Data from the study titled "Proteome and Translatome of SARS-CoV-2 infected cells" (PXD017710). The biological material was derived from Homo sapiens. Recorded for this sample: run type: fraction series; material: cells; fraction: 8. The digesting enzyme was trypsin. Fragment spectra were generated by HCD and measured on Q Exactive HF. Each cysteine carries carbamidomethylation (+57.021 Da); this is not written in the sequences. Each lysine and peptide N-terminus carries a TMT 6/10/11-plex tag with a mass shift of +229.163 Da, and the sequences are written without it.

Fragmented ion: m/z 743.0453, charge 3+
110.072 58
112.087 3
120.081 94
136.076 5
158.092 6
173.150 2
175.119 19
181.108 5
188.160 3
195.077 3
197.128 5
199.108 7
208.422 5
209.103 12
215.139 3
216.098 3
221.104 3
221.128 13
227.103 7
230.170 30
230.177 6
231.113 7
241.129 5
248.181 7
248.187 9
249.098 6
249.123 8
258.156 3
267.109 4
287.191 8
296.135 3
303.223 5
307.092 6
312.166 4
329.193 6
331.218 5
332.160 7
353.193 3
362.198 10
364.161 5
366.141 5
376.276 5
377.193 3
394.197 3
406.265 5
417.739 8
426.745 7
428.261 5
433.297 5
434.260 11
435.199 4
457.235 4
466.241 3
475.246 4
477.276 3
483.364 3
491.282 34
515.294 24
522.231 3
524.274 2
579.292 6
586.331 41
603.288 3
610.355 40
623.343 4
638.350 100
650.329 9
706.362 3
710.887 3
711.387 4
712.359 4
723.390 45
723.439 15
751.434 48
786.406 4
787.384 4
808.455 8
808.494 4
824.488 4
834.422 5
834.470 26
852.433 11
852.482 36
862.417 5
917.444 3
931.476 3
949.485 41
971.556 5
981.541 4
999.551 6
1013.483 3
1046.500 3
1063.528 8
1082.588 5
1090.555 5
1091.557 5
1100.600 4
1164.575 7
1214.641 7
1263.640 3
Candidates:
- GFGFITFTNPEHASVAM[Oxidation]R (prob. 0.99)
PTMs: oxidation on M17
Elemental formula: C98[13C]4H152N25[15N]O28S
Theoretical neutral mass: 2226.1095 Da
Explained intensity: 82%
From protein: RNA-binding protein 3 (RBM3, P98179)
Protein positions: 48-65
Order taken from the database: P10-E11, S14-M17
Peaks accounted for:
m/z 110.072: imm. H
m/z 112.087: imm. R-NH3
m/z 120.081: imm. F
m/z 158.092: y1-NH3
m/z 175.119: y1
m/z 181.108: int(HA-CO)
m/z 197.128: int(IT-H2O)
m/z 199.108: int(PE-CO)
m/z 209.103: int(HA)
m/z 215.139: int(IT)
m/z 216.098: int(TN)
m/z 221.128: int(TF-CO)
m/z 227.103: int(PE)
m/z 230.170: intact tag
m/z 231.113: int(TF-H2O)
m/z 249.098: int(EH-H2O)
m/z 249.123: int(TF)
m/z 258.156: y2-CH4SO
m/z 267.109: int(EH)
m/z 287.191: b1
m/z 296.135: int(HAS)
m/z 329.193: y3-CH4SO
m/z 362.198: y7-CH4SO++
m/z 364.161: int(PEH)
m/z 394.197: y7++
m/z 406.265: a2
m/z 428.261: y4-CH4SO
m/z 434.260: b2
m/z 435.199: int(PEHA)
m/z 491.282: b3
m/z 515.294: y5-CH4SO
m/z 522.231: int(PEHAS)
m/z 579.292: y5
m/z 586.331: y6-CH4SO
m/z 610.355: a4
m/z 638.350: b4
m/z 650.329: y6
m/z 723.390: y7-CH4SO
m/z 723.439: a5
m/z 751.434: b5
m/z 787.384: y7
m/z 824.488: a6
m/z 834.470: b6-H2O
m/z 852.433: y8-CH4SO
m/z 852.482: b6
m/z 949.485: y9-CH4SO
m/z 971.556: a7
m/z 981.541: b7-H2O
m/z 999.551: b7
m/z 1013.483: y9
m/z 1063.528: y10-CH4SO
m/z 1082.588: b8-H2O
m/z 1100.600: b8
m/z 1164.575: y11-CH4SO
m/z 1214.641: b9